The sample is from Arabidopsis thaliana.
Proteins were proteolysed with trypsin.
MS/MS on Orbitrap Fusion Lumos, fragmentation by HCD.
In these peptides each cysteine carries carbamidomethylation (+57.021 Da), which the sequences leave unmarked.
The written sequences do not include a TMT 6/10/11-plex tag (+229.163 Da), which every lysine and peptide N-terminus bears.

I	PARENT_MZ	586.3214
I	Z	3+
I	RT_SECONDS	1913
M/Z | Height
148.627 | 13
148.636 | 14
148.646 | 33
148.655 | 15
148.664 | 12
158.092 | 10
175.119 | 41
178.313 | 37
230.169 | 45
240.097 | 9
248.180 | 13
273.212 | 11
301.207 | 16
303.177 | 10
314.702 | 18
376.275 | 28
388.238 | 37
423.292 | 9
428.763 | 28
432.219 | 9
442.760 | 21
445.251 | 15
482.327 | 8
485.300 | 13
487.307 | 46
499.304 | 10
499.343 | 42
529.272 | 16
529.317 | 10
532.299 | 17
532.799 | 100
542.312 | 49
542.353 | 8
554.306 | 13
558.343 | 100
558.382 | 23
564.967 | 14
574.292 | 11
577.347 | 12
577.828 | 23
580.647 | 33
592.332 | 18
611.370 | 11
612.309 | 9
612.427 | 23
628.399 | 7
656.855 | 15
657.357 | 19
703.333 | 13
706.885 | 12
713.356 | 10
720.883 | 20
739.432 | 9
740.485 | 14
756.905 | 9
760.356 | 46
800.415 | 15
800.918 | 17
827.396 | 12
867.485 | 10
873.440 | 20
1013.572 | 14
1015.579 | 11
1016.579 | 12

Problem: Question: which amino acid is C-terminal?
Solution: R, arginine.

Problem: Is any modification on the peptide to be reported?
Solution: No, nothing to report.

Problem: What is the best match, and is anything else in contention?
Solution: RLEQQLGEEQAAR
Estimated confidence: 0.99
Not ruled out: none close

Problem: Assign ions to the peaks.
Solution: y1+ at 175.119; y4+ at 445.251; y5+ at 574.292; y6+ at 703.333; y7+ at 760.356; y8+ at 873.440; b3+ at 628.399; b3++ at 314.702; b5++ at 442.760; b6++ at 499.304; b8++ at 592.332; b9++ at 656.855; b10++ at 720.883; y1-NH3+ at 158.092; b2-NH3+ at 482.327; b3-NH3+ at 611.370; b4-NH3+ at 739.432; b5-NH3+ at 867.485; parent-NH3+++ at 580.647; whole tag at 230.169; b9++ 13C at 657.357

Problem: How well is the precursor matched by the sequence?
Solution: Since the calculated m/z is 586.3216, the error works out to -0.4 ppm.